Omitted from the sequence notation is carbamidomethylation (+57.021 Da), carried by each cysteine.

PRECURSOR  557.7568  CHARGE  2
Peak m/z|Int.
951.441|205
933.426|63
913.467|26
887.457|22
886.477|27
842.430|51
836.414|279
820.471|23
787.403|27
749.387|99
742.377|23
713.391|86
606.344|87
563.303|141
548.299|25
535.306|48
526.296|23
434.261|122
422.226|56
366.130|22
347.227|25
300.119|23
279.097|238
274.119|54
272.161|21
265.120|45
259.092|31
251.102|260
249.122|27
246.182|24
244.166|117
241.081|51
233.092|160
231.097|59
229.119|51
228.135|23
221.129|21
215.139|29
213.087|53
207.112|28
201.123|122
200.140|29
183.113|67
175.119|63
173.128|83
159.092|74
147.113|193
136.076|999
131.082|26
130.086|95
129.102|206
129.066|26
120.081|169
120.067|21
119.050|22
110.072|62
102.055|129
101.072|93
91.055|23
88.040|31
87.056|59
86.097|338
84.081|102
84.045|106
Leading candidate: YDSWESTVK
Est. probability: 99%
Mods: none | Precursor mass error: +1.1 ppm | Protein's organism: Homo sapiens | Measured neutral mass: 1113.499 Da | Order not shown by the fragments: none
Annotation: 84.045 is Imm-E-18, 84.081 is Imm-K-17, 88.040 is Imm-D, 102.055 is Imm-E, 129.102 is y1-18, 130.086 is y1-17, 136.076 is Imm-Y, 147.113 is y1, 159.092 is Imm-W, 173.128 is internal TV-28, 183.113 is internal TV-18, 201.123 is internal TV, 246.182 is y2, 251.102 is a2, 274.119 is internal SW, 279.097 is b2, 347.227 is y3, 366.130 is b3, 434.261 is y4, 563.303 is y5, 749.387 is y6, 836.414 is y7, 933.426 is y8-18, 951.441 is y8

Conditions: Sample: Homo sapiens. Experimental condition: run type: fraction series; strain: Hep3B; material: cells; health: hepatocellular carcinoma; method: Q Exactive, data-dependent LC-MS/MS; fraction: fraction 20. Fragmentation was done with HCD.